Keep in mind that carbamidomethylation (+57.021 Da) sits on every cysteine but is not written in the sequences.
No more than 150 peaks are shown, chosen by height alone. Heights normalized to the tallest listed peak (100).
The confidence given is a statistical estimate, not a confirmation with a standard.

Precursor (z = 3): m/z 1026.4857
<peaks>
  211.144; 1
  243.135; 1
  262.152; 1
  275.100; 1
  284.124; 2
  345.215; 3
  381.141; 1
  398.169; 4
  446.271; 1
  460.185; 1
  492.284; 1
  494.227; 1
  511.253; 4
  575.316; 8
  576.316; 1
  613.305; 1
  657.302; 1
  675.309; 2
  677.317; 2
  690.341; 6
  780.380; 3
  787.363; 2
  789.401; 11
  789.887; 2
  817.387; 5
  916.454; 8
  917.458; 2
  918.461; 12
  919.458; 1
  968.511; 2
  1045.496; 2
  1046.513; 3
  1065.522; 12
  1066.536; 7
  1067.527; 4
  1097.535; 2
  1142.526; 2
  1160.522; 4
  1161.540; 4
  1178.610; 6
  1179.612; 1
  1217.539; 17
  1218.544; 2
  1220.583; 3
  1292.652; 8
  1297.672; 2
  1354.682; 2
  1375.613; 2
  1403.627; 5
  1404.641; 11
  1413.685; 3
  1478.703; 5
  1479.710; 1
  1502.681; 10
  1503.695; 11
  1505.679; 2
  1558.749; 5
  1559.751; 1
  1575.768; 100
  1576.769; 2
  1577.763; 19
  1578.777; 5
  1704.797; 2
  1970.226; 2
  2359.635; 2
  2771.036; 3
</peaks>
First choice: KGSSWEAAVEDGWVPGENLFEVDEAISR [0.99]
Modified residues: none | Theoretical neutral mass: 3076.4414 Da | Precursor mass error: -2.0 ppm | Explained intensity: 72% | Backbone bonds with an ion: 18 of 27 | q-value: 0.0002 | Neutral mass: 3076.435 Da | Residues whose order the peaks leave open: K1-E6, G16-E17, A25-I26, S27-R28
Fragment annotation: y2 at 262.152, internal PGE at 284.124, internal PGEN at 398.169, y4 at 446.271, internal PGENL at 511.253, y5 at 575.316, y5 isotope at 576.316, b6-H2O at 657.302, b6 at 675.309, y6 at 690.341, y7 at 789.401, b8 at 817.387, b9 at 916.454, b9 isotope at 917.458, y8 at 918.461, y8 isotope at 919.458, b10 at 1045.496, y9 at 1065.522, b11-H2O at 1142.526, b11 at 1160.522, y10 at 1178.610, y10 isotope at 1179.612, b12 at 1217.539, b12 isotope at 1218.544, y11 at 1292.652, b13 at 1403.627, y13 at 1478.703, y13 isotope at 1479.710, b14 at 1502.681, b14 isotope at 1503.695, y14-NH3 at 1558.749, y14-NH3 isotope at 1559.751, y14 at 1575.768, y14 isotope at 1576.769

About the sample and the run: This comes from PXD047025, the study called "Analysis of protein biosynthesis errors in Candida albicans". Species of origin: Candida albicans. Conditions of this sample: strain: T0; genotype: wild type; material: cells; medium: YPD; time: exponential phase (OD 1.0-1.5). The digesting enzyme was trypsin. MS instrument: Q Exactive.